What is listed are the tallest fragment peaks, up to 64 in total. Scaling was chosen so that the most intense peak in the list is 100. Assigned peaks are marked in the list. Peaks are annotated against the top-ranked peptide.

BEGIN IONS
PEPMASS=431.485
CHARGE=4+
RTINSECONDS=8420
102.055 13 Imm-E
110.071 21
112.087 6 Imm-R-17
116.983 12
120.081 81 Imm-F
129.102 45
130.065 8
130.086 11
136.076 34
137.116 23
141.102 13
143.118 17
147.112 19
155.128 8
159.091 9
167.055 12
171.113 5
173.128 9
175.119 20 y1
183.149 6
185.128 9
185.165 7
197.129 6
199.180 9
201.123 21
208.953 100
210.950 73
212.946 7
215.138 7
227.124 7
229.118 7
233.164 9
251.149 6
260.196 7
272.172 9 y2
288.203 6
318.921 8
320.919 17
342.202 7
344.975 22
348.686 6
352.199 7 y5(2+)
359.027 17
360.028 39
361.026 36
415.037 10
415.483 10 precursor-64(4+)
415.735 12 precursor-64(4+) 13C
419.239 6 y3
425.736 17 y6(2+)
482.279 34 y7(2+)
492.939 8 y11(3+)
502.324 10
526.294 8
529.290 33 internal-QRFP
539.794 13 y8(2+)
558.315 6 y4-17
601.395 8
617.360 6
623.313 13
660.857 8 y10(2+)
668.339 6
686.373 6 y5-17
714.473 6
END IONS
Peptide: M[+15.9949]VRLEDLFQRFPR
Match probability: 0.99
Elemental formula: C77H123N23O20S
Calculated monoisotopic mass: 1721.9035 Da
Intensity explained: 28%
Cleavages seen: 9 of 12
Source protein: Lysophospholipase D GDPD3 (GDPD3, Q7L5L3)
Protein positions: 132-144
Residues whose order the peaks leave open: M1-V2, L4-E5, Q9-R10

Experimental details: In terms of species, the sample is from Homo sapiens. Experimental condition: material: breast tumour tissue (FFPE) spiked with super-SILAC mix. Proteins were subjected to digestion with trypsin. Fragmentation mode: HCD.